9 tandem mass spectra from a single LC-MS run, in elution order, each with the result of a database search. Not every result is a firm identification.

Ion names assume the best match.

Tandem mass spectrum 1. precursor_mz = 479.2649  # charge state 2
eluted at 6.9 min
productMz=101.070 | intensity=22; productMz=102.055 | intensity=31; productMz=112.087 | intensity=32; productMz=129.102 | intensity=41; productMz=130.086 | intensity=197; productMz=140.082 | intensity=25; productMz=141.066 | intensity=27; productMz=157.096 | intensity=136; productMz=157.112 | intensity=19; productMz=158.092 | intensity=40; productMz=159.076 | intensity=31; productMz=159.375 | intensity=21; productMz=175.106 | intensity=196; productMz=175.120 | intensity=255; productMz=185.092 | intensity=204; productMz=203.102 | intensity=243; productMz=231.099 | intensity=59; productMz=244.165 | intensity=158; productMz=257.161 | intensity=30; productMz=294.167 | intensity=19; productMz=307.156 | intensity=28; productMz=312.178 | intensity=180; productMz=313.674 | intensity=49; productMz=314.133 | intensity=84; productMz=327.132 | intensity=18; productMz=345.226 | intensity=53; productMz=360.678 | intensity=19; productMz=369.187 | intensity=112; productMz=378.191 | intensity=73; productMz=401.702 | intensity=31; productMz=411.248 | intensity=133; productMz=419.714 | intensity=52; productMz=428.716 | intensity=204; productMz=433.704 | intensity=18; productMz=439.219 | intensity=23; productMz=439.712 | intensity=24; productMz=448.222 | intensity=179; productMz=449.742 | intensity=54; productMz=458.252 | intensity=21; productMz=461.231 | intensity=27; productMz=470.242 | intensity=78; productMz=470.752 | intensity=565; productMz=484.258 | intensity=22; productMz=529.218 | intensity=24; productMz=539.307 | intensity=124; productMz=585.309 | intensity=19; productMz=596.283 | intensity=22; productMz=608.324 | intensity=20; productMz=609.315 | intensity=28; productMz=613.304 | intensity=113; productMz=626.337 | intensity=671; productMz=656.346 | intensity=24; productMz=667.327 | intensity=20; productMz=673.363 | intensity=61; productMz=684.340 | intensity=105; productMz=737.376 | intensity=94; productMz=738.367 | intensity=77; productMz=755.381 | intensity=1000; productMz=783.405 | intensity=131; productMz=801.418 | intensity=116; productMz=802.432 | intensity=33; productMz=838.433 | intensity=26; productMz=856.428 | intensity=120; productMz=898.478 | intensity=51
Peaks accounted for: y1 +R = 175.120 | y3 +AV = 345.226 | y6 +AQE = 673.363 | y7 +Q = 801.418 | b4 = 484.258 | b5 +E = 613.304 | b5++ = 307.156 | b6 +A = 684.340 | b7 +V = 783.405 | y1-NH3 = 158.092 | y2-NH3 = 257.161 | y5-NH3 = 585.309 | y6-NH3 = 656.346 | b5-NH3 = 596.283 | b6-NH3 = 667.327 | p-NH3++ = 470.752 | Q immonium = 101.070 | E immonium = 102.055 | R-NH3 immonium = 112.087
Interpretation: RQAQEAVR
Estimated probability: 0.99
Other candidates: none in contention
Mods: none
Bond coverage: 6 of 7
Taxon: Akkermansia muciniphila
Likely also present: TTESQVHR [z=2] - b2 = 203.102 | y2 = 312.178 | y3 = 411.248 | y4 = 539.307 | y5 = 626.337 | y6 = 755.381 | y7 = 856.428

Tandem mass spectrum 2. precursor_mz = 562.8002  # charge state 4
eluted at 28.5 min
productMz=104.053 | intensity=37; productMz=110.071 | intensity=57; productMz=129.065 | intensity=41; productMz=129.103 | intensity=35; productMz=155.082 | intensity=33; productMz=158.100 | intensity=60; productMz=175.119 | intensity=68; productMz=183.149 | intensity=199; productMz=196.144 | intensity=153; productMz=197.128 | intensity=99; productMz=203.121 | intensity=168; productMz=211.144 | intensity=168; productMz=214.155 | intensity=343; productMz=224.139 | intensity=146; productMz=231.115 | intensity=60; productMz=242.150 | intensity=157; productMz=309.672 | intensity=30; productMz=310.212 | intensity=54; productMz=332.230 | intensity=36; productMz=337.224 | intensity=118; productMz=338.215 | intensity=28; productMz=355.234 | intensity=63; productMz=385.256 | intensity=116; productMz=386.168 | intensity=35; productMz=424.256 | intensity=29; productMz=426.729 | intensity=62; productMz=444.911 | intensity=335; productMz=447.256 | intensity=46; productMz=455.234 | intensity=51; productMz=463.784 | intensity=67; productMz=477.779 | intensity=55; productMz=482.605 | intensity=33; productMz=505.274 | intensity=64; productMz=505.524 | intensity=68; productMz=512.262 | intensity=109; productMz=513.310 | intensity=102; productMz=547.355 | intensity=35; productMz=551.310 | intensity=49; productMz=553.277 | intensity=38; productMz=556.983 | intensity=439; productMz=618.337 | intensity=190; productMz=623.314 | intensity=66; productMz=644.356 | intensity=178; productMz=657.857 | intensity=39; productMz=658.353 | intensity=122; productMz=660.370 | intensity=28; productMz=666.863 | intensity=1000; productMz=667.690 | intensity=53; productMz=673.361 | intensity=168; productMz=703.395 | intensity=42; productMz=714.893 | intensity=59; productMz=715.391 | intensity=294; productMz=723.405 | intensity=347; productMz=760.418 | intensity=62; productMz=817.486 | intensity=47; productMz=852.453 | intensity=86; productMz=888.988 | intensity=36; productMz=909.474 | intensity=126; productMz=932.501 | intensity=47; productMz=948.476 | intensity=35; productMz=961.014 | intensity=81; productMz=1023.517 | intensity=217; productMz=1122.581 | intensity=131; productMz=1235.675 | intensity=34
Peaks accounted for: y3 +KGK = 332.230 | y4 +D = 447.256 | y6 +NV = 660.370 | y12++ = 703.395 | y13++ +N = 760.418 | y16++ +GSI = 888.988 | y17++ +S = 932.501 | y18++ +G = 961.014 | y19+++ +P = 673.361 | y19++++ = 505.274 | b2 +MV = 231.115 | y1-H2O = 129.103 | a2 = 203.121 | M immonium = 104.053 | y19++++ iso1 = 505.524
Interpretation: MVPGSGSINYLRAEINVDKGK
Estimated probability: 0.90
Other candidates: none in contention
Mods: none
Bond coverage: 9 of 20
Taxon: Akkermansia muciniphila

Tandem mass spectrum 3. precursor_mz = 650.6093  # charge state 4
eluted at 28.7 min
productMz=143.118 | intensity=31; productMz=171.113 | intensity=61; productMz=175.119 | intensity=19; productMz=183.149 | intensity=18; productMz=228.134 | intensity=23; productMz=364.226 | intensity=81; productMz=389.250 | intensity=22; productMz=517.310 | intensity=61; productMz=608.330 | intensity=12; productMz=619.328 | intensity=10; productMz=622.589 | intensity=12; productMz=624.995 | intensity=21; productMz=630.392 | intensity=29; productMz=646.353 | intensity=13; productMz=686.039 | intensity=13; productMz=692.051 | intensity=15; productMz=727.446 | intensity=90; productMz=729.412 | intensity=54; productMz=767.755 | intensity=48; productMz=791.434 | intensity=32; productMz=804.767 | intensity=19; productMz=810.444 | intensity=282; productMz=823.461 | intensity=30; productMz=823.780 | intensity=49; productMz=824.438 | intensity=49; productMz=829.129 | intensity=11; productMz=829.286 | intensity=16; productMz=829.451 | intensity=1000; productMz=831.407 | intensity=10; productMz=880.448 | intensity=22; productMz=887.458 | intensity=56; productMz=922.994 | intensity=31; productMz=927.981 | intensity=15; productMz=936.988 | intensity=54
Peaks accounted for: y1 +R = 175.119 | y3 +TL = 389.250 | y4 +Q = 517.310 | y5 +L = 630.392 | y6 +P = 727.446 | y6++ = 364.226 | y13++ = 823.461 | y18+++ = 729.412 | y19+++ +D = 767.755 | y20+++ +A = 791.434 | y21+++ +G = 810.444 | y22+++ +G = 829.451 | b2 +LG = 171.113 | b3 +G = 228.134 | b16++ = 887.458 | b17++ +V = 936.988 | b17+++ = 624.995 | b17-H2O++ = 927.981 | a2 = 143.118 | p-NH3++++ = 646.353
Interpretation: LGGADIARAEWYREGKVPLQTLR
Estimated probability: 0.99
Other candidates: none in contention
Mods: none
Bond coverage: 12 of 22
Taxon: Akkermansia muciniphila

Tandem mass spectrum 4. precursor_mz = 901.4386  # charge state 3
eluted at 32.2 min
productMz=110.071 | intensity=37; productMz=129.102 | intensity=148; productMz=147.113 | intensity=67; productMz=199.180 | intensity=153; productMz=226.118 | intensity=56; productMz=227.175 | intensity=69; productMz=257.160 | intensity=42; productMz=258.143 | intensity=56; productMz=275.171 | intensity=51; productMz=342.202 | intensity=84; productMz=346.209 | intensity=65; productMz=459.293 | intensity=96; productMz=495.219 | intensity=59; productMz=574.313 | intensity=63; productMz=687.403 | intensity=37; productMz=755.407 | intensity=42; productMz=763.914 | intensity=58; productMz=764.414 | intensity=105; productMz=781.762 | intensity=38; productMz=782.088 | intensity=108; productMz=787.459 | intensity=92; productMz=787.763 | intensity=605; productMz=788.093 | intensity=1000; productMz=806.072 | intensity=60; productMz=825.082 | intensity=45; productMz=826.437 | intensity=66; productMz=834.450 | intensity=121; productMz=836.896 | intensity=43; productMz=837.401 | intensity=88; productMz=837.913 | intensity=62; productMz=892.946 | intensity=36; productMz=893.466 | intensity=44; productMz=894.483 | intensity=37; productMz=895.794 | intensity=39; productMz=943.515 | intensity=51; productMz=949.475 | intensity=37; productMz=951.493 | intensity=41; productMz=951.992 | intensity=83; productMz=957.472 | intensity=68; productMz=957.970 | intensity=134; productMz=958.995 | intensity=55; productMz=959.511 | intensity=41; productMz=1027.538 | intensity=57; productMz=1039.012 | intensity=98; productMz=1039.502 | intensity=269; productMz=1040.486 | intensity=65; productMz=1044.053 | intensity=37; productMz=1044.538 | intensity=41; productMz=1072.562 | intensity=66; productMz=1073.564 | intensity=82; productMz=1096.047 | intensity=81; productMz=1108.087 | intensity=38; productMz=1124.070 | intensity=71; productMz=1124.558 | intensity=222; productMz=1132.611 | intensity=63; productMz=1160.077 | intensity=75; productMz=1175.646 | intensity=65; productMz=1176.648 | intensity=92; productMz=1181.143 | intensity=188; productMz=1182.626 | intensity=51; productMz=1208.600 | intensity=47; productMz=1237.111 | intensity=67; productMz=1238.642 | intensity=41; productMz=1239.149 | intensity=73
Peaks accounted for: y15++ = 836.896 | y17++ +LQ = 957.472 | y18++ +Y = 1039.012 | y20++ +GL = 1124.070 | y9-H2O = 1039.502 | y9-NH3 = 1040.486 | b6-H2O = 495.219 | y17++ iso1 = 957.970
Interpretation: ETGPAGLYLQGMGVDRKDFNSFGSR
Estimated probability: 0.60
Other candidates: none in contention
Likely also present: LLDPPLHEFLPQTKEQQLDLAQK [z=3] - y1 = 147.113 | b2 = 227.175 | y2 = 275.171 | b3 = 342.202 | y3 = 346.209 | y4 = 459.293 | y6 = 687.403 | y8 = 943.515 | y9 = 1072.562 | b10 = 1175.646

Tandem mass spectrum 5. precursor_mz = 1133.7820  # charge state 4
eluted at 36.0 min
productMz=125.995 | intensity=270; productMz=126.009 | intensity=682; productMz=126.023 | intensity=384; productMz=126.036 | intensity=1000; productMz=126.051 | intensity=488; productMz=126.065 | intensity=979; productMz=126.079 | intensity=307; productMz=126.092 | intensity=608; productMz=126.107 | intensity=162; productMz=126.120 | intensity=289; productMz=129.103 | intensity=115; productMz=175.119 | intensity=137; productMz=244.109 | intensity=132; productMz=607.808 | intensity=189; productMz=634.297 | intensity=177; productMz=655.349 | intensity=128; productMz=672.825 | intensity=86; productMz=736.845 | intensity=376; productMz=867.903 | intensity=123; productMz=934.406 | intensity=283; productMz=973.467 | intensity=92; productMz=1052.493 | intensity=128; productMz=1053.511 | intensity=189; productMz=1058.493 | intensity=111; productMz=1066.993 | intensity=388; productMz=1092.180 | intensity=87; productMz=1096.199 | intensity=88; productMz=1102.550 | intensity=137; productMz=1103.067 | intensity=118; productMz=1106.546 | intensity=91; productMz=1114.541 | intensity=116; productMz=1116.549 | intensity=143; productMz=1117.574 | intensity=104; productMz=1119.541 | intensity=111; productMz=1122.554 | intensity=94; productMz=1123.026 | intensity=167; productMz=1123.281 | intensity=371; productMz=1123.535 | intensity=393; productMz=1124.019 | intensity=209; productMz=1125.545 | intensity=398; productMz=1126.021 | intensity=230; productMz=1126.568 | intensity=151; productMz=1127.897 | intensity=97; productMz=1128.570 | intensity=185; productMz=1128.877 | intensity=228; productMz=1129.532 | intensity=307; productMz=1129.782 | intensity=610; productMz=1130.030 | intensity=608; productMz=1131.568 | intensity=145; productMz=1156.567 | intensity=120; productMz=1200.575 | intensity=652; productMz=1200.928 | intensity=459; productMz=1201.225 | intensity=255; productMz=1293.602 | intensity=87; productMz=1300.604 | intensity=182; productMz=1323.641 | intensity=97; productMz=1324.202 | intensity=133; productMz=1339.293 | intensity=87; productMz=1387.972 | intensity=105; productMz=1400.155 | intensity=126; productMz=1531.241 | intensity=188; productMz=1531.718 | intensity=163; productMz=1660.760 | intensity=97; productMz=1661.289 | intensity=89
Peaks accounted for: y1 +R = 175.119 | y6 = 655.349 | y11++ = 607.808 | y13++ +EE = 736.845 | y15++ +FD = 867.903 | y20++ = 1200.575 | b6 = 634.297 | b9 +GQD = 934.406 | b20++ = 1066.993 | b21++ +I = 1123.535 | b13-NH3++ = 672.825 | b20-NH3++ = 1058.493 | b21-H2O++ = 1114.541 | p-NH3++++ = 1129.532 | p-NH3++++ iso1 = 1129.782 | p-NH3++++ iso2 = 1130.030
Interpretation: GFASRDGQDTVNLPGNRMTDIYFIEFDEEGRMSQPNAPTR
Estimated probability: 0.60
Other candidates: none in contention

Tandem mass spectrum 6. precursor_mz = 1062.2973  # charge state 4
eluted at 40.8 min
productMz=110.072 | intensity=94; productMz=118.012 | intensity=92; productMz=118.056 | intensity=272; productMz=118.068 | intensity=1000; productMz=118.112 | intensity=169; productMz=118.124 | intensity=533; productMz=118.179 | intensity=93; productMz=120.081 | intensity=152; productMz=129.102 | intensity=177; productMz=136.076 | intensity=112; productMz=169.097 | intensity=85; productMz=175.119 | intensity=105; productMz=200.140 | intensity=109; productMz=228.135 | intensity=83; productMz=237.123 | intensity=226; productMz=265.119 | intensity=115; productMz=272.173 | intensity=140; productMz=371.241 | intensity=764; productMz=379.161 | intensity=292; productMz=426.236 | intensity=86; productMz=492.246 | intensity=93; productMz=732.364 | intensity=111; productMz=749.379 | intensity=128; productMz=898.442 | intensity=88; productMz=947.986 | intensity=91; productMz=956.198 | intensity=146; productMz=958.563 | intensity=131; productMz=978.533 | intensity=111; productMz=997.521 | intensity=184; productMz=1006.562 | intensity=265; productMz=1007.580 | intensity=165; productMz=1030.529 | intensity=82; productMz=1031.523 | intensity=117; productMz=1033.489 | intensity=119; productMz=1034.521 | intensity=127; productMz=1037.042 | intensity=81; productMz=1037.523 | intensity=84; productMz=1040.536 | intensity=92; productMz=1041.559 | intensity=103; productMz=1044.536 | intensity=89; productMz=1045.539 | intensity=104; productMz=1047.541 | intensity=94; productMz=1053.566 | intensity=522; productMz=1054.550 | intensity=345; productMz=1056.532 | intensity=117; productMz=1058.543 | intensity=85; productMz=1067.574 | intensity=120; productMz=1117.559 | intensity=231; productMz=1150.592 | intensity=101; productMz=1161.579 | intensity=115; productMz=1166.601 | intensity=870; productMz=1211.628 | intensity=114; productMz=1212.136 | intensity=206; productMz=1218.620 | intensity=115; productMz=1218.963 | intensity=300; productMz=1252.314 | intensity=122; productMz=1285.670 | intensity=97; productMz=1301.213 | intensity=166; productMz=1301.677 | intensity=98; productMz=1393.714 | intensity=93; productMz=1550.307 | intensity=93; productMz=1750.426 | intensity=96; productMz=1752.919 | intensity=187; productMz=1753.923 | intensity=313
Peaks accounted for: y8 = 1031.523 | y18++ = 1058.543 | y25++ = 1393.714 | y28++ +VVD = 1550.307 | y32+++ = 1166.601 | y34+++ +GV = 1218.620 | y35+++ +T = 1252.314 | b2 +TY = 265.119 | b3 +N = 379.161 | b4 +I = 492.246 | b7 +TGV = 749.379 | b20++ = 1037.523 | y1-H2O = 129.102 | y10-H2O = 1211.628 | b7-NH3 = 732.364 | a2 = 237.123 | F immonium = 120.081 | Y immonium = 136.076 | y34+++ iso1 = 1218.963
Interpretation: TYNITGVPAMVVVDADGKELGRTGYVPGRTPAQYVEFFK
Estimated probability: 0.90
Other candidates: none in contention
Mods: none
Bond coverage: 10 of 38
Taxon: Akkermansia muciniphila

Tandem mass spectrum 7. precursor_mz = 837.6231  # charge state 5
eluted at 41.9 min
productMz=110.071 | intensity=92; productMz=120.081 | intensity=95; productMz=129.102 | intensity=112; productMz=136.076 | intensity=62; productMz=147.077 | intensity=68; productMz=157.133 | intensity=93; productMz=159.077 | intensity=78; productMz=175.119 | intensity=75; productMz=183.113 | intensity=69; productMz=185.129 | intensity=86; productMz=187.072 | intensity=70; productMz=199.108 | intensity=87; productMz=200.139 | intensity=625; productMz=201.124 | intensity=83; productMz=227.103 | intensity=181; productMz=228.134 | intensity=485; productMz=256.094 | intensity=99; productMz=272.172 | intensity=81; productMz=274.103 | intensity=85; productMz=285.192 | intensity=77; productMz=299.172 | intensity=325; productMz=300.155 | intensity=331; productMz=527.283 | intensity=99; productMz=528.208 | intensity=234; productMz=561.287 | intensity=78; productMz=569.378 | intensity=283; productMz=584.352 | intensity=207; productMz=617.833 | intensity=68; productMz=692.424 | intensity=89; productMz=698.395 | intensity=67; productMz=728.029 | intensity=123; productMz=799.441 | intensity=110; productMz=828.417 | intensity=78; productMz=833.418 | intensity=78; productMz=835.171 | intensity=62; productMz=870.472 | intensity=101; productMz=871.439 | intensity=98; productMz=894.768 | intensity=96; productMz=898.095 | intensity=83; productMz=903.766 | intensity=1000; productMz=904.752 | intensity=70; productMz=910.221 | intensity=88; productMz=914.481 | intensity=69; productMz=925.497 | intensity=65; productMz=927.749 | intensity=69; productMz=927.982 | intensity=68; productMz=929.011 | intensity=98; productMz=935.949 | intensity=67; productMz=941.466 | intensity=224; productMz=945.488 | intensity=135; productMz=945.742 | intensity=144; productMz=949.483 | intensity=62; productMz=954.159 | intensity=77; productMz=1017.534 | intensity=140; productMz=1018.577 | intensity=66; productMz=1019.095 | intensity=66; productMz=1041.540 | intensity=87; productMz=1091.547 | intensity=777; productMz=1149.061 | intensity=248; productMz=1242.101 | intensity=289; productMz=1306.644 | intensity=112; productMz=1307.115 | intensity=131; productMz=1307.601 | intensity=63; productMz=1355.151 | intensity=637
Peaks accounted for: y1 +R = 175.119 | y6 = 584.352 | y7 +N = 698.395 | y8 +T = 799.441 | y9 +A = 870.472 | b2 +DA = 187.072 | b3 +S = 274.103 | b24+++ = 904.752 | b3-H2O = 256.094 | a2 = 159.077 | H immonium = 110.071 | F immonium = 120.081 | Y immonium = 136.076
Interpretation: DASVSFSEEDINRYLASSIHPQQHGTLAIFATNPAAGIR
Estimated probability: 0.60
Other candidates: none in contention

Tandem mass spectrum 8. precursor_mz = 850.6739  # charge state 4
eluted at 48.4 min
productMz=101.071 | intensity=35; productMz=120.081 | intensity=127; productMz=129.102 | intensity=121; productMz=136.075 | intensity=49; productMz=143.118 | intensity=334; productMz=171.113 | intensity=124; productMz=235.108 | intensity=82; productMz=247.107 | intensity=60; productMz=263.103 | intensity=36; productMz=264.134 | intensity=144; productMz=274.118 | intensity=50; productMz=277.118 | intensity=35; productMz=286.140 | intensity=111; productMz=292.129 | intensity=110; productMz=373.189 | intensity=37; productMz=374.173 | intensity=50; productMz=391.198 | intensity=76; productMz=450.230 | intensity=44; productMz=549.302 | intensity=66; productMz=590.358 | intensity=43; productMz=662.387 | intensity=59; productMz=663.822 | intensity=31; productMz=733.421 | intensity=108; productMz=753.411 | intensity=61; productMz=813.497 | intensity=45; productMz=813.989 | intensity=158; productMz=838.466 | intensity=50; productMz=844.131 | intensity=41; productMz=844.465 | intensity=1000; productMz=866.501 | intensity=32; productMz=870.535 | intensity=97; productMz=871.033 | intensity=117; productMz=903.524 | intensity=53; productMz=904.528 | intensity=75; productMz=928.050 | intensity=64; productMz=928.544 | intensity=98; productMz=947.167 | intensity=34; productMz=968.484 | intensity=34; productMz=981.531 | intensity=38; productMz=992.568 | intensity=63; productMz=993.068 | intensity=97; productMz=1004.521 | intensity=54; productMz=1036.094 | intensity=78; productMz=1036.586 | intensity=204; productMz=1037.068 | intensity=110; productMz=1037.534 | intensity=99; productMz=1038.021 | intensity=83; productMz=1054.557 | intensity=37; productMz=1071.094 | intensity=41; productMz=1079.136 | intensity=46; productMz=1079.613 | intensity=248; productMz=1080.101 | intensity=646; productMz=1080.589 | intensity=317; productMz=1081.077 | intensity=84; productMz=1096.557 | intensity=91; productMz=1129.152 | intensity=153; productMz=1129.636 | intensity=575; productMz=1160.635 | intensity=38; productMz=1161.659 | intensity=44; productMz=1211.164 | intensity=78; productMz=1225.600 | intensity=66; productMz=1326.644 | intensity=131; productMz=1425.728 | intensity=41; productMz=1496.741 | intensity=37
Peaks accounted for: y5 = 590.358 | y6 +Y = 753.411 | y7 +L = 866.501 | y8 +D = 981.531 | y9 +D = 1096.557 | y10 +E = 1225.600 | y11 +T = 1326.644 | y11++ = 663.822 | y12 +V = 1425.728 | y13 +A = 1496.741 | b2 +GL = 171.113 | b3 +D = 286.140 | b18++ = 1037.534 | y1-H2O = 129.102 | a2 = 143.118 | Q immonium = 101.071 | F immonium = 120.081 | Y immonium = 136.075
Interpretation: GLDFEEEFLQEKPDILAVTEDDLYSDIKK
Estimated probability: 0.90
Other candidates: none in contention
Mods: none
Bond coverage: 11 of 28
Taxon: Akkermansia muciniphila
Likely also present: QYVSSEDIPRVLSGLGIAIVSTSR [z=3] - b2 = 292.129 | b3 = 391.198 | y4 = 450.230 | y5 = 549.302 | y6 = 662.387 | y7 = 733.421 | y9 = 903.524

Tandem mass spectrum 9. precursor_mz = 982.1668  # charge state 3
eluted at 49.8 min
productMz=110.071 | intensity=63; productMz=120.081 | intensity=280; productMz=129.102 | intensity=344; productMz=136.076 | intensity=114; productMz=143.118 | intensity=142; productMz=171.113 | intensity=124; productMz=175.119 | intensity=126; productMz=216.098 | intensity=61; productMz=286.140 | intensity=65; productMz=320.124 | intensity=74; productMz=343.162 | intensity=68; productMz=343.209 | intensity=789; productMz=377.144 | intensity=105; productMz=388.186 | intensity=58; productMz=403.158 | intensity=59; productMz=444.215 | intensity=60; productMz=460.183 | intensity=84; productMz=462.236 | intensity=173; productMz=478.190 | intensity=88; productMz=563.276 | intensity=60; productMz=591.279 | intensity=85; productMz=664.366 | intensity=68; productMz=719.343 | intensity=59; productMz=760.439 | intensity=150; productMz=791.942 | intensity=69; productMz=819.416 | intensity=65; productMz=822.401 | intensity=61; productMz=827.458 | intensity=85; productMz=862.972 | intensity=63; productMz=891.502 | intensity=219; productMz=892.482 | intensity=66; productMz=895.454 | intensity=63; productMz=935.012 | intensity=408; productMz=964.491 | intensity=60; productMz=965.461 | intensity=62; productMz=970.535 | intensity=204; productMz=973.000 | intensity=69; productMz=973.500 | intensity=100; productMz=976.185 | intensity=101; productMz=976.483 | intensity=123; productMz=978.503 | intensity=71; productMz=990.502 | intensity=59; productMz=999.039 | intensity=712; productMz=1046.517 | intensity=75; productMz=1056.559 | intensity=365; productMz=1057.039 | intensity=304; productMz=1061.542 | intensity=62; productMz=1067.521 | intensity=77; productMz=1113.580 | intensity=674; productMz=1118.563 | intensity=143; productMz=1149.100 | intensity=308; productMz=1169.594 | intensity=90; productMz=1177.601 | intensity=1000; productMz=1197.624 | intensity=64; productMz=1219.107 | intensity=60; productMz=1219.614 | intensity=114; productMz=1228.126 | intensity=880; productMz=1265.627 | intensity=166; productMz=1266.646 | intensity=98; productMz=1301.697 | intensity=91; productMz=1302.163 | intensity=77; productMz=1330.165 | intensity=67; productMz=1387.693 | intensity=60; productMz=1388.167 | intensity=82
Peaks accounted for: y1 +R = 175.119 | y3 +PA = 343.209 | y15++ = 791.942 | y16++ +A = 827.458 | y17++ +A = 862.972 | y18++ +G = 891.502 | y19++ +S = 935.012 | y20++ +A = 970.535 | y21++ +G = 999.039 | y22++ +D = 1056.559 | y23++ +N = 1113.580 | y24++ +A = 1149.100 | y25++ +G = 1177.601 | y26++ +T = 1228.126 | y28++ +GF = 1330.165 | y29++ +D = 1387.693 | b2 +GI = 171.113 | b3 +D = 286.140 | b4 +G = 343.162 | b6 +FT = 591.279 | b8 +GA = 719.343 | y26-H2O++ = 1219.107 | y26-NH3++ = 1219.614 | a2 = 143.118 | p-NH3+++ = 976.483 | GAS internal = 216.098 | DGF internal = 320.124 | F immonium = 120.081
Interpretation: GIDGFTGANDGASGAAAILETARILSGDPAR
Estimated probability: 0.99
Other candidates: none in contention
Mods: none
Bond coverage: 17 of 30
Taxon: Akkermansia muciniphila

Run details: Organism(s): Akkermansia muciniphila ATCC BAA-835. Experimental condition: strain: MucT (ATCC BAA-835); material: cells; medium: basal medium; treatment: vehicle control; time: 21 h. Proteins were subjected to digestion with trypsin. The peptide ions were fragmented by HCD; the mass spectrometer was Orbitrap Exploris 480.